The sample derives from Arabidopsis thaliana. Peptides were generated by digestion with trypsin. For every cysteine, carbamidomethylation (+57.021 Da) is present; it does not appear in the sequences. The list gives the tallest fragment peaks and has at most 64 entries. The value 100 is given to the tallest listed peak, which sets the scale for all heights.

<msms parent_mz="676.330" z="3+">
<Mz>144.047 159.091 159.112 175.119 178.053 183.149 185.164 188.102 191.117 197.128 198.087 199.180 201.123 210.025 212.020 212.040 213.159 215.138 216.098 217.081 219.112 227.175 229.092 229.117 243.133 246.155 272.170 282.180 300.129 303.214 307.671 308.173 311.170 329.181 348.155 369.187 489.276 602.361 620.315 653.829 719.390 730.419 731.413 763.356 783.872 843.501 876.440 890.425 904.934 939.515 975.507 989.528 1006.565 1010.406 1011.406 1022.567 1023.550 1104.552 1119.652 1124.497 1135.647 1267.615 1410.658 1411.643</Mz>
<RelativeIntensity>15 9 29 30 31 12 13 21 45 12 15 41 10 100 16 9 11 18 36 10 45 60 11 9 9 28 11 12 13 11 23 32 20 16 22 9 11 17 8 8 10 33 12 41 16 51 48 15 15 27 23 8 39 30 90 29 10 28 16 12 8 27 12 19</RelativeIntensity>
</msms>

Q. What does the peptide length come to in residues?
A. Residues: 17.

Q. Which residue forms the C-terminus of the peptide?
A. Arginine, i.e. R.

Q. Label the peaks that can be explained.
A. y1 +R = 175.12 | y2 +K = 303.21 | y6 = 763.36 | y7 +L = 876.44 | y8 +V = 975.51 | y9 +E = 1104.55 | y10 +Y = 1267.62 | y13²⁺ +NNA = 783.87 | y15²⁺ +EI = 904.93 | b2 +FA = 219.11 | b3 +E = 348.16 | a2 = 191.12 | int. NNA = 300.13

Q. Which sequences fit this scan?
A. FAEINNAYEVLSDEEKR
Probability: 0.99